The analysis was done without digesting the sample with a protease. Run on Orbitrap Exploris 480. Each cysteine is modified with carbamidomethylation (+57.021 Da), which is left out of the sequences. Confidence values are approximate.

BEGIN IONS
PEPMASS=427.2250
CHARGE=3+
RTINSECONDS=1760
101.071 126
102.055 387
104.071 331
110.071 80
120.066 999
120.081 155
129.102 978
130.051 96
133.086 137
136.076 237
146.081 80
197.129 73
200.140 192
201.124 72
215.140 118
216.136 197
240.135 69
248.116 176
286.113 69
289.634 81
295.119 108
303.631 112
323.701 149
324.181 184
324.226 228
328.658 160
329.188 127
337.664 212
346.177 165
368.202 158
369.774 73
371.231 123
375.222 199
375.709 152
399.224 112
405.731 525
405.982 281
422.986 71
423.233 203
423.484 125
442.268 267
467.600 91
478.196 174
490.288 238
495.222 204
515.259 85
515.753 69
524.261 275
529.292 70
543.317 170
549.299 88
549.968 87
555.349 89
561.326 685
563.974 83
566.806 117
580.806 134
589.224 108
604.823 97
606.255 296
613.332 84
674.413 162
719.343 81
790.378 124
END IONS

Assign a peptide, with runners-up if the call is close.
* SKM[Oxidation]DQLAKELT	0.99

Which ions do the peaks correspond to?
- 120.066: y1+
- 490.288: y4+
- 561.326: y5+
- 674.413: y6+
- 216.136: b2+
- 478.196: b4+
- 606.255: b5+
- 303.631: b5++
- 719.343: b6+
- 790.378: b7+
- 524.261: b9++
- 580.806: b10++
- 102.055: y1-H2O+
- 215.140: y2-H2O+
- 543.317: y5-H2O+
- 589.224: b5-NH3+
- 295.119: b5-NH3++
- 515.259: b9-H2O++
- 515.753: b9-NH3++
- 371.231: KEL internal
- 442.268: LAKE internal
- 101.071: Imm-Q

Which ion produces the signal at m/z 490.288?
What appears at m/z 490.288 is y4+, namely the last 4 residues (KELT), charge 1+.

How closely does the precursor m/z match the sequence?
theoretical_mz=427.2236; error=+3.3 ppm.

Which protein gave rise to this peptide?
Chromogranin-A (CHGA, P10645), residues 343 to 353.

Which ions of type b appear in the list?
b2, b4, b5, b6, b7, b9 and b10.